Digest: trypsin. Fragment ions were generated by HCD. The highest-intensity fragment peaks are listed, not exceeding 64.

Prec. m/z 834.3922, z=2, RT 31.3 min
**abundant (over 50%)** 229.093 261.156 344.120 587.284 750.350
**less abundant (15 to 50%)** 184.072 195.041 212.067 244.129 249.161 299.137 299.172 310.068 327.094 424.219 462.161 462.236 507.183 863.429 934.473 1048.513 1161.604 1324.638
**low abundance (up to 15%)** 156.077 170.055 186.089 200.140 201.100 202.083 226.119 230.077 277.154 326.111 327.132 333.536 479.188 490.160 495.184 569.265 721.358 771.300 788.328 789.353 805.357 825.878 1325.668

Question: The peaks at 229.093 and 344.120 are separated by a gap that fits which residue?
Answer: The residue mass of aspartate (D) is 115.027, which matches the gap of 115.027.

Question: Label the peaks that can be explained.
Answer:
mz,ion
186.089,int. NA
201.100,a2
202.083,int. ND-CO
212.067,b2-NH3
229.093,b2
230.077,int. ND
244.129,y2-NH3
249.161,int. YL-CO
261.156,y2
277.154,int. YL
299.137,int. YY-CO
299.172,int. LNA
326.111,b3-H2O
327.094,b3-NH3
327.132,int. YY
344.120,b3
424.219,y3
462.236,int. YLNA
479.188,a4
490.160,b4-NH3
507.183,b4
587.284,y4
750.350,y5
788.328,b7-NH3
805.357,b7
825.878,precursor-NH3++
863.429,y6
934.473,y7
1048.513,y8
1161.604,y9

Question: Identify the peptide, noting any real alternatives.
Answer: {"NNDYLNAIYYYNK": "99%"}

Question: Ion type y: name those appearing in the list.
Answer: y2, y3, y4, y5, y6, y7, y8 and y9.

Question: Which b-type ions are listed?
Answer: b2, b3, b4 and b7.